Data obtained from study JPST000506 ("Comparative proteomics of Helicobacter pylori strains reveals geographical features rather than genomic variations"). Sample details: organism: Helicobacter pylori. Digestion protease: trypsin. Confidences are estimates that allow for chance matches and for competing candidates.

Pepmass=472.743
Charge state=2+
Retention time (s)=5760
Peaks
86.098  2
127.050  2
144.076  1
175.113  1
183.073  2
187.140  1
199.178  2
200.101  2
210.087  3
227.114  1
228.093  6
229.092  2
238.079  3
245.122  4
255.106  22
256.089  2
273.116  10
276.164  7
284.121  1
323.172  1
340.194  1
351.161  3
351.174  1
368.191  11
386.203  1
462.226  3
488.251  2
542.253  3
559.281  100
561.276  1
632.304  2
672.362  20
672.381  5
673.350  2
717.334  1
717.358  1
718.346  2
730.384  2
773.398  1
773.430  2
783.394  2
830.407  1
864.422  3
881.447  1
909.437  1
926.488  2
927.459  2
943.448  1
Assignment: SANLNPSNK [about even, 40%]
Peak annotations: y5 559.281, b3-H2O 255.106, y6 672.362, b4-H2O 368.191, b3 273.116, a3 245.122, y5-NH3 542.253, immonium L/I 86.098, b3-NH3 256.089, b4 386.203